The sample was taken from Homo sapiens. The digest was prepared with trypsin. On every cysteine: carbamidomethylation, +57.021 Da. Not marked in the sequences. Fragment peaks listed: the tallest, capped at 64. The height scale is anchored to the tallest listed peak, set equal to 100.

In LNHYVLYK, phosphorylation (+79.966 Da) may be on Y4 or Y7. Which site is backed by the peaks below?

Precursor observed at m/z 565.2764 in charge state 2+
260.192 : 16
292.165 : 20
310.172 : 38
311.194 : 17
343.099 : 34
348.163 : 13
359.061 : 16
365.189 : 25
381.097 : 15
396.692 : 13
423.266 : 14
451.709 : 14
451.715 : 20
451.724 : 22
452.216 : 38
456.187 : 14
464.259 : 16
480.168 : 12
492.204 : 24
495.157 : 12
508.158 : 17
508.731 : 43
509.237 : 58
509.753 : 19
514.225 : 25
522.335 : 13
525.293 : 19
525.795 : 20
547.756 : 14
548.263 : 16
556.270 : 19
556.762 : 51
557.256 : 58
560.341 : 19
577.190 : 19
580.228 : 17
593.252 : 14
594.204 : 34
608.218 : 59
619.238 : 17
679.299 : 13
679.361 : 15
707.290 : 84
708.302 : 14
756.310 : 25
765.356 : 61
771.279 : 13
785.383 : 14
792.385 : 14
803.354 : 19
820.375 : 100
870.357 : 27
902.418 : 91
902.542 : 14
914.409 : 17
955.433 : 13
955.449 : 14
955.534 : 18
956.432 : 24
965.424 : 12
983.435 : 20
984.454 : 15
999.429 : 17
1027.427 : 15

The peptide is LNHY[+79.9663]VLYK; the site is Y4. Modification at Y4 explains b4 at 608.218, b5 at 707.290 and b6 at 820.375; modification at Y7 does not.

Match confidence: 0.99
Marked peaks:
310.172 → y2
423.266 → y3
522.335 → y4
765.356 → y5
902.418 → y6
451.715 → y6^2+
508.731 → y7^2+
365.189 → b3
608.218 → b4
707.290 → b5
820.375 → b6
983.435 → b7
292.165 → y2-H2O
999.429 → y7-NH3
348.163 → b3-NH3
803.354 → b6-NH3
965.424 → b7-H2O
580.228 → a4
679.299 → a5
556.270 → prec-H2O^2+
556.762 → prec-NH3^2+
381.097 → int HY[+79.9663]
456.187 → int Y[+79.9663]VL
594.204 → int NHY[+79.9663]V